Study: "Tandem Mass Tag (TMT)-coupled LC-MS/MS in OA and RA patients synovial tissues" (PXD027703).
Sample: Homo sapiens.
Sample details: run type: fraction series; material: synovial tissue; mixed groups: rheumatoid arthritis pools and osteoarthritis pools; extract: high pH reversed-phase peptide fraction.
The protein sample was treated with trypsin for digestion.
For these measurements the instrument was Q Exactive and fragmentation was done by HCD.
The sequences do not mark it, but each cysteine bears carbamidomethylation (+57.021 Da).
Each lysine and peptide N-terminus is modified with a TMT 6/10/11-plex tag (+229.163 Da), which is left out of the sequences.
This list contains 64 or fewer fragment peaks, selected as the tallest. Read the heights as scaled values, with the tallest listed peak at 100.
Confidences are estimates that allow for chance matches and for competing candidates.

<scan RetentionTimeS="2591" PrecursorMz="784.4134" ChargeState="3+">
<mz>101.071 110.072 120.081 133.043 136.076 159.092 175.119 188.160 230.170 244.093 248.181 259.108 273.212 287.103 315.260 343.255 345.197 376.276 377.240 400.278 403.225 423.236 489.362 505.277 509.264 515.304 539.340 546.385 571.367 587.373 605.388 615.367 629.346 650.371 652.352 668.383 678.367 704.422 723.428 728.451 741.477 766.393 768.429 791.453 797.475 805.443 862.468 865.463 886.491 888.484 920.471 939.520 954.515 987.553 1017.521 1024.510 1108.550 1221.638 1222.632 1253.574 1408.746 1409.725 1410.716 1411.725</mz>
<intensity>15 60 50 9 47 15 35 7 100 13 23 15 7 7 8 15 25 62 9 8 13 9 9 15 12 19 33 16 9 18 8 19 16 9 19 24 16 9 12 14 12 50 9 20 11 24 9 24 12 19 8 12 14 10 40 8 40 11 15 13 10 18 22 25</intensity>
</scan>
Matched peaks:
mz,ion
376.28,y1
539.34,y2
668.38,y3
805.44,y4
403.23,y4^2+
920.47,y5
1017.52,y6
509.26,y6^2+
652.35,b4
766.39,b5
865.46,b6
1108.55,b8
1221.64,b9
650.37,y3-H2O
244.09,int(QD)
101.07,Imm-Q
110.07,Imm-H
120.08,Imm-F
136.08,Imm-Y
230.17,tag ion
1222.63,b9 M+1
Possible sequences:
1. STSFNVQDLLPDHEYK, secure
Modified residues: only the fixed ones
Molecular formula: C100[13C]8H165N23[15N]2O33
Calculated mass: 2350.2211 Da
Precursor mass error: -1.1 ppm
Intensity explained: 53%
Cleavages seen: 11 of 15
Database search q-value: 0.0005
Protein: Myosin light chain kinase, smooth muscle (MYLK, Q15746)
Residues: 1386-1401
Organism: Homo sapiens
Measured neutral mass: 2350.218 Da